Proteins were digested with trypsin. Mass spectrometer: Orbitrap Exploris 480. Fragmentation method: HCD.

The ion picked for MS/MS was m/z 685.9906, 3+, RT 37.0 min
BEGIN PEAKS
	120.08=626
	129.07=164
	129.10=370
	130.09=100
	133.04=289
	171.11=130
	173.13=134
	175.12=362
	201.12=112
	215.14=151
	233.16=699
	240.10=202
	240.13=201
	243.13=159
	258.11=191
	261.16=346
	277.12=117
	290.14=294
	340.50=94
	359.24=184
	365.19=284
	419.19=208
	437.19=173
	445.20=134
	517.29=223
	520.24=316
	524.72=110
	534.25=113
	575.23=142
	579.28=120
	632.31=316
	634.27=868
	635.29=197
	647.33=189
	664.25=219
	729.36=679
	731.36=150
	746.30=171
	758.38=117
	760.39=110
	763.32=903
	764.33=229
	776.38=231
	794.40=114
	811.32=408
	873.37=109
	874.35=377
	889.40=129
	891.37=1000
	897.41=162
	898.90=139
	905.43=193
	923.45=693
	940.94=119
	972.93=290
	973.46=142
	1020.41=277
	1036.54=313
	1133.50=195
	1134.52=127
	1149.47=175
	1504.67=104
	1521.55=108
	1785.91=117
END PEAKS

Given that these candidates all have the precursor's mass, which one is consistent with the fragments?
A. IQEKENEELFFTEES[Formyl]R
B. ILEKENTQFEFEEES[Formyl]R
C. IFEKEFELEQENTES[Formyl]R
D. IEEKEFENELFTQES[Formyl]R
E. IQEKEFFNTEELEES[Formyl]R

Option C, IFEKEFELEQENTES[Formyl]R.

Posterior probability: 0.90
Fragment ions:
- 175.12: y1 +R
- 290.14: y2 +S[Formyl]
- 419.19: y3 +E
- 520.24: y4 +T
- 634.27: y5 +N
- 763.32: y6 +E
- 891.37: y7 +Q
- 1020.41: y8 +E
- 1133.50: y9 +L
- 261.16: b2 +IF
- 647.33: b5 +EKE
- 794.40: b6 +F
- 923.45: b7 +E
- 1036.54: b8 +L
- 746.30: y6-17
- 873.37: y7-18
- 874.35: y7-17
- 437.19: y7-18(2+)
- 889.40: y14-18(2+)
- 776.38: b6-18
- 905.43: b7-18
- 233.16: a2
- 215.14: EL-28 internal
- 243.13: EL internal
- 258.11: EQ internal
- 277.12: FE internal
- 534.25: FEKE internal
- 120.08: imm(F)